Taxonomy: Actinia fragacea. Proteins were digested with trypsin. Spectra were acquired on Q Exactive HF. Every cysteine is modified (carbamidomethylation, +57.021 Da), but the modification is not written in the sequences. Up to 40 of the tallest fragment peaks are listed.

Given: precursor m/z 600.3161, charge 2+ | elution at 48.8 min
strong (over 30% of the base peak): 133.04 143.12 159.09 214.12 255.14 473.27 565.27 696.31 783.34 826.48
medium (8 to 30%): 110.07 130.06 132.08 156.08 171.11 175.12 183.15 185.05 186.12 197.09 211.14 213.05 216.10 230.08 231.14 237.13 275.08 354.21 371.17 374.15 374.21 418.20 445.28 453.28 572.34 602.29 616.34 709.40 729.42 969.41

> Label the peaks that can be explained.
255.14 -> y2+; 354.21 -> y3+; 453.28 -> y4+; 616.34 -> y5+; 729.42 -> y6+; 826.48 -> y7+; 214.12 -> b2+; 374.15 -> b3+; 237.13 -> y2-H2O+; 197.09 -> b2-NH3+; 186.12 -> a2+; 371.17 -> CPL internal; 374.21 -> PLY internal; 473.27 -> PLYV internal; 572.34 -> PLYVV internal; 709.40 -> PLYVVH internal; 110.07 -> H immonium; 133.04 -> C(cam) immonium

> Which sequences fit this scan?
VNCPLYVVHV (0.99)

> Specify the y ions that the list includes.
y2, y3, y4, y5, y6 and y7.

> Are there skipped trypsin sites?
There are none.

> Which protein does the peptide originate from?
dihydropyrimidinase (LOC116307765, A0A6P8JAU8, Actinia tenebrosa), residues 240 to 249.